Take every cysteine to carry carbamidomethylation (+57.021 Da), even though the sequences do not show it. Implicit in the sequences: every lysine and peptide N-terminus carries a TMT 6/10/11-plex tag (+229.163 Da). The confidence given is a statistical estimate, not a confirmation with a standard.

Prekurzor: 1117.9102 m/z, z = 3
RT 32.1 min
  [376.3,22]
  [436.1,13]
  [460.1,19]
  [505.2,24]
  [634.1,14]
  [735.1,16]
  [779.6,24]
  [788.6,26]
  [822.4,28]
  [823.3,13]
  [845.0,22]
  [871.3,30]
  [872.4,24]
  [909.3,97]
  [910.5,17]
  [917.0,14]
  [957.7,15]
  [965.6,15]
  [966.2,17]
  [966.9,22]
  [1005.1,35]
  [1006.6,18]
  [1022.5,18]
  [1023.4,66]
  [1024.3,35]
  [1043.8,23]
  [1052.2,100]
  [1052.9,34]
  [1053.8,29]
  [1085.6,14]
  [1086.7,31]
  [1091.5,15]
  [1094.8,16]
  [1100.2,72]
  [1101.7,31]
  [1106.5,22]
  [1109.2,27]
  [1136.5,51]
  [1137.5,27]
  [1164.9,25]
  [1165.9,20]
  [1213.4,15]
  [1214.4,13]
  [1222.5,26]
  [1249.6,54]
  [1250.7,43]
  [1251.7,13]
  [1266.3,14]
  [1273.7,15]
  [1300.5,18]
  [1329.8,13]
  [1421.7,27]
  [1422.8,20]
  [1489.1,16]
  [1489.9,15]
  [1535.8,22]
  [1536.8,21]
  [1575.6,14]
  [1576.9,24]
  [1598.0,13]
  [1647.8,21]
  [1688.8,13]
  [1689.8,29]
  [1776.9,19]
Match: IRQEDENFNSLLQNGDILNSSTEEK (near certain)
PTMs: only the fixed ones
Calculated mass: 3350.6996 Da
Mass error: +2.7 ppm
Share of listed intensity explained: 55%
Backbone bonds with an ion: 13 of 24
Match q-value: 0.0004
Protein match: Erbin (ERBIN, Q96RT1)
Neutral mass: 3350.709 Da
Residues the ladder does not order: I1-D5, E6-L11, G15-D16, S21-T22
Ions assigned: 376.3 is y1, 436.1 is b5++, 505.2 is y2, 634.1 is y3, 788.6 is b11++, 822.4 is y5, 823.3 is y5 iso1, 845.0 is b12++, 871.3 is b5, 909.3 is y6, 910.5 is y6 iso1, 966.2 is b14++, 1023.4 is y7, 1024.3 is y7 iso1, 1052.2 is b16++, 1136.5 is y8, 1137.5 is y8 iso1, 1164.9 is b18++, 1222.5 is b19++, 1249.6 is y9, 1250.7 is y9 iso1, 1300.5 is b21-NH3++ or b21-H2O++, 1421.7 is y11, 1422.8 is y11 iso1, 1489.1 is b24++, 1535.8 is y12, 1536.8 is y12 iso1, 1575.6 is b11, 1688.8 is b12, 1776.9 is y14

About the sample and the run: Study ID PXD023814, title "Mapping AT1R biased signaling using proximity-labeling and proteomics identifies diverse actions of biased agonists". Species of origin: Homo sapiens. Experimental condition: material: cells (streptavidin-enriched proximity-labeled proteins); genotype: doxycycline-inducible AT1R-APEX overexpression; extract: biotin-streptavidin enrichment; method: TMT multiplexed labeling, Orbitrap. Protein cleavage by trypsin. Note that fragmentation was by CID. MS2 resolution: low (0.5 m/z tolerance).